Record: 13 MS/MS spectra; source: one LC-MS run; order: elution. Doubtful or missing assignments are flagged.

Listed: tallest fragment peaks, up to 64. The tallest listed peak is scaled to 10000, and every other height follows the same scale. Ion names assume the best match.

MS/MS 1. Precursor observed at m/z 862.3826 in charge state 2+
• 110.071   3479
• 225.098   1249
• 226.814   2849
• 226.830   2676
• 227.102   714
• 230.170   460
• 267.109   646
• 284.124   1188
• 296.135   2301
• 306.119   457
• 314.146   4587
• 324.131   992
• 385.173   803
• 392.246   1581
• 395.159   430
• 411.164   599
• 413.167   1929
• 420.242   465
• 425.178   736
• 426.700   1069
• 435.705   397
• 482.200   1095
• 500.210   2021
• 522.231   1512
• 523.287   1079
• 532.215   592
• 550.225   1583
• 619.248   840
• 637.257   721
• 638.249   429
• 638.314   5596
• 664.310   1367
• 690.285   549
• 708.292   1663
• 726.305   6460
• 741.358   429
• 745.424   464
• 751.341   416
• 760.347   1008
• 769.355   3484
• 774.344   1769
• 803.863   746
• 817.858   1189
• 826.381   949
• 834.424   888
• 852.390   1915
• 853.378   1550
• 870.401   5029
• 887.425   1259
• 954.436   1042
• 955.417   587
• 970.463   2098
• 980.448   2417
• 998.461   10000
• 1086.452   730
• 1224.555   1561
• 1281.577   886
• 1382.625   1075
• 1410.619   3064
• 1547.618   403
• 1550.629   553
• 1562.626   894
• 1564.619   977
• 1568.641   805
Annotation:
mz,ion
998.46,b6
726.31,y7
638.31,b3
870.40,b5
314.15,y3
769.36,b4
110.07,imm H
1410.62,b10
980.45,b6-H2O
296.14,y3-H2O
970.46,a6
500.21,y5
413.17,internal-PEGE
852.39,b5-H2O
774.34,b11^2+
708.29,y7-H2O
550.23,internal-PEGEH
392.25,b1
1224.56,b8
853.38,precursor-H2O^2+
225.10,internal-HS
817.86,b12^2+
284.12,internal-PEG
482.20,y5-H2O
523.29,b2
1382.63,a10
324.13,internal-GEH
1281.58,b9
425.18,y4-H2O
1086.45,y10
637.26,internal-PEGEHS
227.10,internal-PE
267.11,internal-EH
411.16,internal-GEHS
955.42,y9
306.12,internal-GEH-H2O
741.36,a4
751.34,b4-H2O
Peptide: (tmtpro)-SMDMTQPEGEHSA (almost certain, 99%)
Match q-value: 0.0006
Cleavage: one end was not made by the enzyme
Order not fixed by the main ion series: P7-E8

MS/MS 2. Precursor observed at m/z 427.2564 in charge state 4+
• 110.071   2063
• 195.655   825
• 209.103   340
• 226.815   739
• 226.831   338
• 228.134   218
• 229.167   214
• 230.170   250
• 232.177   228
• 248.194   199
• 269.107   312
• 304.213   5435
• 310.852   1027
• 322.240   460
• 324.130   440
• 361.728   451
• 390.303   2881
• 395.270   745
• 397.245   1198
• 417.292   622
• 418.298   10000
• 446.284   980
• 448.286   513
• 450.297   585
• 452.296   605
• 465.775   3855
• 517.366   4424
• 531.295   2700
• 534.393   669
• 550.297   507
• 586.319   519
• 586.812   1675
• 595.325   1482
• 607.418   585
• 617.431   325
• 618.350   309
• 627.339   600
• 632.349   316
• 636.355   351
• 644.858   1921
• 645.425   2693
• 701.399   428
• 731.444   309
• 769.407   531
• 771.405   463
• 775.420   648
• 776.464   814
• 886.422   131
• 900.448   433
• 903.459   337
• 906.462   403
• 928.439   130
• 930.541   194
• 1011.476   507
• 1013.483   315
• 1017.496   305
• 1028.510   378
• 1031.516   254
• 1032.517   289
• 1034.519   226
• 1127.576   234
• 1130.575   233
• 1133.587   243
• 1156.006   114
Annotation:
mz,ion
418.30,b1
304.21,y2^2+
517.37,b2
465.78,y5^2+
390.30,a1
531.30,y6^2+
645.43,b3
110.07,imm H
644.86,y8^2+
586.81,y7-NH3^2+
595.33,y7^2+
397.25,y4^2+
310.85,y5^3+
776.46,b4
607.42,y2
550.30,b7^2+
361.73,y3^2+
324.13,internal-HAN(deam)
209.10,internal-HA
617.43,a3
269.11,internal-MH
228.13,internal-VQ
930.54,y5
Peptide: (tmtpro)-IVQMHAN(deam)K(tmtpro)R (almost certain, 99%)
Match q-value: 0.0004
Order not fixed by the main ion series: K8-R9

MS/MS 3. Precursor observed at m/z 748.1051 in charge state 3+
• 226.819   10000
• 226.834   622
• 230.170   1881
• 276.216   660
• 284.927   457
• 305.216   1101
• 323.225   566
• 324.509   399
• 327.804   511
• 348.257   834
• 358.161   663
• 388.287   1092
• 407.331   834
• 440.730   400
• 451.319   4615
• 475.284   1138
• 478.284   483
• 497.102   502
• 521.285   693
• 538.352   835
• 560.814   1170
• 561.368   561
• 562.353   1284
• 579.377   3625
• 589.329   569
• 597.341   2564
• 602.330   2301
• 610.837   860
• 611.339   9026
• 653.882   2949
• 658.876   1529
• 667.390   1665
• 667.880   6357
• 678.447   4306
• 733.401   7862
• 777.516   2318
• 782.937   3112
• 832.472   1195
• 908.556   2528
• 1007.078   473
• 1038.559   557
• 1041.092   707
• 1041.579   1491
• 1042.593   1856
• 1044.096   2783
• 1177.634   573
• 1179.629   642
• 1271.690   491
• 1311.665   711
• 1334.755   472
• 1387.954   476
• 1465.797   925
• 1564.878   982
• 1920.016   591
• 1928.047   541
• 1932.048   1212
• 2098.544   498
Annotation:
mz,ion
611.34,b6^2+
733.40,b8^2+
667.88,b7^2+
451.32,y1
678.45,y3
579.38,y2
782.94,b9^2+
908.56,y5
777.52,y4
602.33,b6-H2O^2+
658.88,b7-H2O^2+
562.35,y2-NH3
832.47,b10^2+
560.81,b5^2+
475.28,b3^2+
305.22,intact tag
1564.88,b9
1465.80,b8
561.37,y2-H2O
1334.76,b7
Peptide: (tmtpro)-K(tmtpro)D(-h2o)DGNTIMVVQK(tmtpro) (about even, 45%); or (tmtpro)-K(tmtpro)DD(-h2o)GNTIMVVQK(tmtpro) (about even, 45%)

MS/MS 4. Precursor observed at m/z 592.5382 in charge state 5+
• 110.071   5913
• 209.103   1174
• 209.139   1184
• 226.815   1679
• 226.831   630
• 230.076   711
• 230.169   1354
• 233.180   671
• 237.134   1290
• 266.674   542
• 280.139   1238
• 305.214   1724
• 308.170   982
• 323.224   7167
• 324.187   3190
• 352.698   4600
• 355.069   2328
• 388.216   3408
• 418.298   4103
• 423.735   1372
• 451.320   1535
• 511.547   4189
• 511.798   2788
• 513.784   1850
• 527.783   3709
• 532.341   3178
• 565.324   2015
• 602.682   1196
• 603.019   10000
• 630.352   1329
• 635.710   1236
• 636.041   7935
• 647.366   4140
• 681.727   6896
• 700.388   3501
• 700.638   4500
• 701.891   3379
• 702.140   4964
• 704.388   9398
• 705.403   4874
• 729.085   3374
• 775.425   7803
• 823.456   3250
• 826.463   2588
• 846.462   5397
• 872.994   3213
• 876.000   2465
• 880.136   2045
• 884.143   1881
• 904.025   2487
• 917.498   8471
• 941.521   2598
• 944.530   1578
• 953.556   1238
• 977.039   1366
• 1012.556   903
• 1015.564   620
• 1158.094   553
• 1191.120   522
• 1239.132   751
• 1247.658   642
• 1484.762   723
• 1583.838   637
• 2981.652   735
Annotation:
mz,ion
704.39,b4
917.50,b7
775.43,b5
110.07,imm H
846.46,b6
647.37,b3
418.30,b1
527.78,b8^2+
532.34,b2
305.21,intact tag
280.14,internal-AAH
308.17,internal-AHV
Peptide: (tmtpro)-INDGAAAHVLM(ox)SESEAK(tmtpro)K(tmtpro)R with an M+3 precursor (highly likely, 90%)
From protein: Probable acetyl-CoA acetyltransferase (Bd2095, Q6MLB9)
Protein positions: 248-266
Order not fixed by the main ion series: V9-R19

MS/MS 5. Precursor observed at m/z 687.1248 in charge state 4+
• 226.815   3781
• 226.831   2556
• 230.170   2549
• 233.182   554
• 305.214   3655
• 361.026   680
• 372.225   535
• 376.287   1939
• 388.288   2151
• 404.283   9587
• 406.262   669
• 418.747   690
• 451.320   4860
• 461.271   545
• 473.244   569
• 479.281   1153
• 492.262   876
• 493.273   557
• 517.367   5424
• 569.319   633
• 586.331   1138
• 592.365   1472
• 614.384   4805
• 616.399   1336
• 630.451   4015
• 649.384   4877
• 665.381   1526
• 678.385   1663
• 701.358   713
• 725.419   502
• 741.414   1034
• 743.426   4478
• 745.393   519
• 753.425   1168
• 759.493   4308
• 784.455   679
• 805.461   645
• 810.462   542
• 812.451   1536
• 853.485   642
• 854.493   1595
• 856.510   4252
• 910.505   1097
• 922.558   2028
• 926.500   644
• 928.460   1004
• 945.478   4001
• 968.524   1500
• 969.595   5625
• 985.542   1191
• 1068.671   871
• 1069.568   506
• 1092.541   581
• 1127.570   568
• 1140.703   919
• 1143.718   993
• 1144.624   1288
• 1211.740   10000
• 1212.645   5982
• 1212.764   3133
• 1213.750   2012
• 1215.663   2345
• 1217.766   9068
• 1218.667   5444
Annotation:
mz,ion
649.38,b4
945.48,y8
305.21,intact tag
812.45,b5
592.37,b3
753.43,y10^2+
479.28,b2
586.33,y5
910.51,y14^2+
928.46,y8-NH3
701.36,y6
784.46,a5
926.50,b6
853.49,y12^2+
569.32,y12^3+
473.24,y8^2+
1127.57,b9
461.27,b2-H2O
Peptide: (tmtpro)-SSLGYNGGSLQK(tmtpro)PFDSIRPN (highly likely, 90%)
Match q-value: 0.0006
From protein: Uncharacterized protein (Bd2005, Q6MLK3)
Protein positions: 72-91
Cleavage: one end was not made by the enzyme
Order not fixed by the main ion series: S1-S2, Q11-K12, P13-F14, S16-N20

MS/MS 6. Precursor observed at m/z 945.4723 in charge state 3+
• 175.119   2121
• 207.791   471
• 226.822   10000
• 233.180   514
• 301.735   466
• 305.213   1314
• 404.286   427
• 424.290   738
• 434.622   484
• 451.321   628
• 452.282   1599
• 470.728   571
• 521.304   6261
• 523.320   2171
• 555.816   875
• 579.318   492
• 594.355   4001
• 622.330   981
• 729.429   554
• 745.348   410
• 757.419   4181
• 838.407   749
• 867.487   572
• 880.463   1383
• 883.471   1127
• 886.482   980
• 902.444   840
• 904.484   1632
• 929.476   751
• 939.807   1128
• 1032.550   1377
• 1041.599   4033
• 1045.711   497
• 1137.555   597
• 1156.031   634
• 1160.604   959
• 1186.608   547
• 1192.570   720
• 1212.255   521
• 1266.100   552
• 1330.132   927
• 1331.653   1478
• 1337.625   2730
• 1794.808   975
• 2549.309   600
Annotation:
mz,ion
521.30,y6^2+
757.42,b4
1041.60,y6
594.36,b3
523.32,b2
175.12,y1
904.48,b5
452.28,b1
1032.55,b6
305.21,intact tag
622.33,y8^2+
886.48,b5-H2O
1160.60,b7
424.29,a1
729.43,a4
Peptide: (tmtpro)-FAAYFQQGNMESN(deam)GK(tmtpro)YVDR (highly likely, 90%)
Order not fixed by the main ion series: G8-E11, S12-N13, G14-D18

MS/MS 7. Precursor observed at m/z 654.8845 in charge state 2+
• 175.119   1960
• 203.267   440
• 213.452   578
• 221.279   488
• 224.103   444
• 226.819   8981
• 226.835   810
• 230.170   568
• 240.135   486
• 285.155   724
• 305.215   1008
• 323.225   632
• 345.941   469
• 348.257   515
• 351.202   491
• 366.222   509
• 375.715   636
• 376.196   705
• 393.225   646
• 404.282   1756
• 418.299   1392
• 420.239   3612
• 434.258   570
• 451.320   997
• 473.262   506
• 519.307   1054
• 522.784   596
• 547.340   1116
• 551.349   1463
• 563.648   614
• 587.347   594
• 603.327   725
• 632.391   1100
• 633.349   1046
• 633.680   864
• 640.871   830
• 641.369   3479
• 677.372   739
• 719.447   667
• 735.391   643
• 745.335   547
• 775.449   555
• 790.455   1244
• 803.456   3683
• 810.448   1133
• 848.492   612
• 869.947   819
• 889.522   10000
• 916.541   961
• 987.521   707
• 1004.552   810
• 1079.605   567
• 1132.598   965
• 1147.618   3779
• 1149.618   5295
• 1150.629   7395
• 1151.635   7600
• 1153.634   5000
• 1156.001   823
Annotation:
mz,ion
889.52,y8
803.46,b5
420.24,b1
175.12,y1
790.46,y7
632.39,b3
519.31,b2
305.22,intact tag
916.54,b6
677.37,y6
603.33,y5-NH3
285.16,internal-IGN
376.20,y3-NH3
393.23,y3
Peptide: (tmtpro)-N(deam)VIGNIFAR (almost certain, 99%)
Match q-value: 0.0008
Order not fixed by the main ion series: G4-N5, F7-A8

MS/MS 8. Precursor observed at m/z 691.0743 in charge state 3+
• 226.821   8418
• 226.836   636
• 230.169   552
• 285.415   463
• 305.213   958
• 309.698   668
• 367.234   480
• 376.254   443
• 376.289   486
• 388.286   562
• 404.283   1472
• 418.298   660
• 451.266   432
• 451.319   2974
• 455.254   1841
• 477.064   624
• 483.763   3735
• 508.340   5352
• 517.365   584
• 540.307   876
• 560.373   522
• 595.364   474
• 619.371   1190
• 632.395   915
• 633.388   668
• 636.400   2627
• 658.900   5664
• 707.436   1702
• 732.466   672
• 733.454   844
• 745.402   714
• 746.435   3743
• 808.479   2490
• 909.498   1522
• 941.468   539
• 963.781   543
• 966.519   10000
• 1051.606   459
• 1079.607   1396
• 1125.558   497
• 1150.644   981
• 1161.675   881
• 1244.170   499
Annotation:
mz,ion
966.52,b6
508.34,y2
746.44,b4
451.32,y1
636.40,y3
808.48,y5
707.44,y4
909.50,b5
404.28,b1
1079.61,b7
619.37,y3-NH3
1150.64,b8
305.21,intact tag
632.40,b3
517.37,b2
376.29,a1
1051.61,a7
Peptide: (tmtpro)-VLN(deam)NYGIALTAQGK(tmtpro) (highly likely, 90%); or (tmtpro)-VLNN(deam)YGIALTAQGK(tmtpro) (less likely, 10%)
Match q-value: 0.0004
From protein: Adventurous gliding motility protein T (aglT, Q6MPL6)
Protein positions: 197-210
Order not fixed by the main ion series: none

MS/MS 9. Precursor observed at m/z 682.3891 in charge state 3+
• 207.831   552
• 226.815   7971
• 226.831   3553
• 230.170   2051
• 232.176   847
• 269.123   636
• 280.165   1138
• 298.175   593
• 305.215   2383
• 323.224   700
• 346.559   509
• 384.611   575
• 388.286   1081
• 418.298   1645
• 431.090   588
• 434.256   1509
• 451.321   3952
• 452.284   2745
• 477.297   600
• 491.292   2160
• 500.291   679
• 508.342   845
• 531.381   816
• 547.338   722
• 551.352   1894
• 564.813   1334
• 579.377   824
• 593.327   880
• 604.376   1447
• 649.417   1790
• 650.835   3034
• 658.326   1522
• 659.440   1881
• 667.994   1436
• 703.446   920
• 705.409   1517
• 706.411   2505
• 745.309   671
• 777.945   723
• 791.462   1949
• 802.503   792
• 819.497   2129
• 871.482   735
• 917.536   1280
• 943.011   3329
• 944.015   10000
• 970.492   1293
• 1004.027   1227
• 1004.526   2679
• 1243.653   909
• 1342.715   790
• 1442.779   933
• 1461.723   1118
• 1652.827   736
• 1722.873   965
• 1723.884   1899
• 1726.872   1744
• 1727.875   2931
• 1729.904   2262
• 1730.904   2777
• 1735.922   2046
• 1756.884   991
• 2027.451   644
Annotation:
mz,ion
451.32,y1
305.22,intact tag
491.29,b1
649.42,y3
604.38,b2
564.81,y7^2+
917.54,b5
703.45,b3
1243.65,y8
802.50,b4
1342.72,y9
777.95,y11^2+
Peptide: (tmtpro)-WLVVDEVTQPTK(tmtpro) + a sodium ion in place of a proton (+21.982 Da) (site open) (about even, 40%); or other (about even, 60%)

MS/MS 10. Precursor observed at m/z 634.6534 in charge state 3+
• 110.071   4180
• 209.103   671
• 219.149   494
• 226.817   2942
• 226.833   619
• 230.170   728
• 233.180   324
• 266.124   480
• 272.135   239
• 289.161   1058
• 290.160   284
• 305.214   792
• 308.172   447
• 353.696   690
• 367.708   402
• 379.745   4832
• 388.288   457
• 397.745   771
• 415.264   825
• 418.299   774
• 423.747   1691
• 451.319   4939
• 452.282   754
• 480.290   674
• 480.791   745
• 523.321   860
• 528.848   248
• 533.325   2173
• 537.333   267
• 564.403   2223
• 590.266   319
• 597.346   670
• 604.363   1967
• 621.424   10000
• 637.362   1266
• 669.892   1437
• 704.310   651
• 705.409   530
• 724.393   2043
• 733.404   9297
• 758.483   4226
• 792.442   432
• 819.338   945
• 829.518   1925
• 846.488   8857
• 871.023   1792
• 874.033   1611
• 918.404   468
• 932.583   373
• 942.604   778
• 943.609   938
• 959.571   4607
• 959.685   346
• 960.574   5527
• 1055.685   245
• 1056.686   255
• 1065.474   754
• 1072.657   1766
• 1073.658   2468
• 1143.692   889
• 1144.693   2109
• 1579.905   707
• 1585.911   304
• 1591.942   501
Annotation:
mz,ion
724.39,b4
637.36,b3
289.16,y2
819.34,y6
523.32,b2
305.21,intact tag
452.28,b1
1065.47,y8
704.31,y5
918.40,y7
590.27,y4
272.14,y2-NH3
Peptide: (tmtpro)-FANSLFVN(deam)NWDNR (highly likely, 90%)
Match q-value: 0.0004
Order not fixed by the main ion series: W10-D11, N12-R13

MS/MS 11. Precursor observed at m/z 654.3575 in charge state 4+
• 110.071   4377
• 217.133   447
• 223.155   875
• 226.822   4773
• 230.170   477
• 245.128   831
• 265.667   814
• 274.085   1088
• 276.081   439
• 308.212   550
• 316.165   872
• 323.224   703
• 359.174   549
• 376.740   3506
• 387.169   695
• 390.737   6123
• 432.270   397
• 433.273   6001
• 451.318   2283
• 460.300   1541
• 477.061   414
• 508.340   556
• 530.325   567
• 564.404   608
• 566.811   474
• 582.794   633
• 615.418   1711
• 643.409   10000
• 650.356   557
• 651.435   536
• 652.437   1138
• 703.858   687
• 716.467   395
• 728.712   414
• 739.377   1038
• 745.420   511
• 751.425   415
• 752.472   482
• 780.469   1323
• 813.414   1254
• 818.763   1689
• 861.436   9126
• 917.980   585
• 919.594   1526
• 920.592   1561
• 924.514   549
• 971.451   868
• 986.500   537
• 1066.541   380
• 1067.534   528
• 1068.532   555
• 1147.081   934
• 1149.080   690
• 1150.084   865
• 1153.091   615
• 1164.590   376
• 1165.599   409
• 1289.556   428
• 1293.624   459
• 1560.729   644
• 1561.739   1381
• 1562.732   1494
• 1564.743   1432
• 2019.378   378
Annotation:
mz,ion
643.41,b3
861.44,y12^2+
390.74,b4^2+
433.27,b1
110.07,imm H
451.32,y1
615.42,a3
780.47,b4
739.38,y10^2+
316.17,internal-PFA
245.13,internal-PF
703.86,y9^2+
582.79,y7^2+
917.98,y13^2+
530.33,b2
508.34,y2
986.50,y14^2+
752.47,a4
1293.62,y8
217.13,internal-PF-CO
751.43,y4
1165.60,y7 M+1
1164.59,y7
Peptide: (tmtpro)-QPLHIPFAIELYDNEGK(tmtpro) plus a sodium ion in place of a proton (+21.982 Da), site not determined (highly likely, 90%)

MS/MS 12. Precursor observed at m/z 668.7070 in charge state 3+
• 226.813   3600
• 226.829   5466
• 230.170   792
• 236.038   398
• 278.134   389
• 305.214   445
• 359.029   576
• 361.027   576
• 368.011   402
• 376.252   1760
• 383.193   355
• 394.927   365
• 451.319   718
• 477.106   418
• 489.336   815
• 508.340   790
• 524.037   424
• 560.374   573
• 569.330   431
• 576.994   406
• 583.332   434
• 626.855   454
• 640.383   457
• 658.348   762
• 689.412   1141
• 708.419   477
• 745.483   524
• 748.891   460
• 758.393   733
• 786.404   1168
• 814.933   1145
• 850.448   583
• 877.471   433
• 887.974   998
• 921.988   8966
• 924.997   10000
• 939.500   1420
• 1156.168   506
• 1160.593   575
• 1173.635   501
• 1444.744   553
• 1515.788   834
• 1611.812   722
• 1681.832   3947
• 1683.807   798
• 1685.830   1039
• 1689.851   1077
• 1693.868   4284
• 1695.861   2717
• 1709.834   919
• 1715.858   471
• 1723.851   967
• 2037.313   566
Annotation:
mz,ion
376.25,b1
814.93,y13^2+
689.41,b4
1515.79,y12
489.34,b2
508.34,y2
658.35,y10^2+
758.39,y12^2+
1611.81,y13-NH3
451.32,y1
560.37,b3
1444.74,y11
1173.64,y8
305.21,intact tag
Peptide: (tmtpro)-AIAEAAAQLMAEGK(tmtpro) with a sodium ion in place of a proton (+21.982 Da) (unlocalised) (highly likely, 90%)
From protein: Pyruvate, phosphate dikinase (ppdK, Q6MNT6)
Protein positions: 710-723

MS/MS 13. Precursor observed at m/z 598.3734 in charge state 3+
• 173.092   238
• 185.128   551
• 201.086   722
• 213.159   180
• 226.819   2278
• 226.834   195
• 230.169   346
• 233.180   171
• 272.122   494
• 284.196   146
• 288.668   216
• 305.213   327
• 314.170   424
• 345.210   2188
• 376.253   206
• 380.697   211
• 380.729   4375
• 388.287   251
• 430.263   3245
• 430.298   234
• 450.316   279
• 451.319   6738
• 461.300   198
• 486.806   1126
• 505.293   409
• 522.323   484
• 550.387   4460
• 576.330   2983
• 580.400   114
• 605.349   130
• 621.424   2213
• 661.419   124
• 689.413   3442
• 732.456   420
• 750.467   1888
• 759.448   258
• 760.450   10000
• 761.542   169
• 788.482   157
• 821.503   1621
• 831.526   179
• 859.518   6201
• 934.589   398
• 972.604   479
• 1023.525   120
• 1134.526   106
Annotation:
mz,ion
760.45,b5
451.32,y1
859.52,b6
550.39,y2
689.41,b4
576.33,b3
621.42,y3
750.47,y4
821.50,y5
201.09,internal-EA
185.13,internal-AL
272.12,internal-AEA
972.60,b7
314.17,internal-EAL
732.46,y4-H2O
505.29,b2
934.59,y6
305.21,intact tag
173.09,internal-EA-CO
376.25,b1
213.16,internal-VI
831.53,a6
284.20,internal-LAV
661.42,a4
Peptide: (tmtpro)-AEALAVIAEAVK(tmtpro) (almost certain, 99%)
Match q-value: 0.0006
Cleavage: one end was not made by the enzyme
Order not fixed by the main ion series: none

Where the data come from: The proteins underwent trypsin digestion. Spectrometer: Orbitrap Fusion Lumos.